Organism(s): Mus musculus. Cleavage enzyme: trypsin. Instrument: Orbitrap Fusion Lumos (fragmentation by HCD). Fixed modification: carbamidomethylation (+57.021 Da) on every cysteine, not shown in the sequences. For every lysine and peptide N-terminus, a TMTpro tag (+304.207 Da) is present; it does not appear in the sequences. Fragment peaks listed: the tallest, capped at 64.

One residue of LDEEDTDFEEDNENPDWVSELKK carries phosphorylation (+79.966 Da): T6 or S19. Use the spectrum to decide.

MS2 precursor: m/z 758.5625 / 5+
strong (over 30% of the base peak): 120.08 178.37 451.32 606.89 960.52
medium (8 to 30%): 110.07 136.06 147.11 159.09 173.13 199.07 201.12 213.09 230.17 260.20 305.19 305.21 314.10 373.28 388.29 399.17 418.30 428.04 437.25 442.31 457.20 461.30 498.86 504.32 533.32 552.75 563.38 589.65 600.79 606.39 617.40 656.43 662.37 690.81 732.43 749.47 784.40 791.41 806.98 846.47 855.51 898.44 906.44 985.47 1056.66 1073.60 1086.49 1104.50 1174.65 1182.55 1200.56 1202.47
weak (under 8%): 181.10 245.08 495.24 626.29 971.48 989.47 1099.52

The modification is placed on T6, which gives LDEEDT(ph)DFEEDNENPDWVSELKK. Checked against y5^2+ at 606.89, y6^2+ at 656.43 and y9^2+ at 855.51: T6 fits, no fit for S19.

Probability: 99%
Identified fragments: F immonium (120.08) | W immonium (159.09) | internal PD (213.09) | internal DE (245.08) | intact tag (305.21) | internal PDW (399.17) | b1 (418.30) | y2^2+ (442.31) | y1 (451.32) | y3^2+ (498.86) | b2 (533.32) | y4^2+ (563.38) | y5^2+ (606.89) | y20^5+ (626.29) | y6^2+ (656.43) | b3 (662.37) | y7^2+ (749.47) | b4 (791.41) | y8^2+ (806.98) | y9^2+ (855.51) | b5 (906.44) | b6-H3PO4 (989.47) | b7-H3PO4 (1104.50) | b7 (1202.47)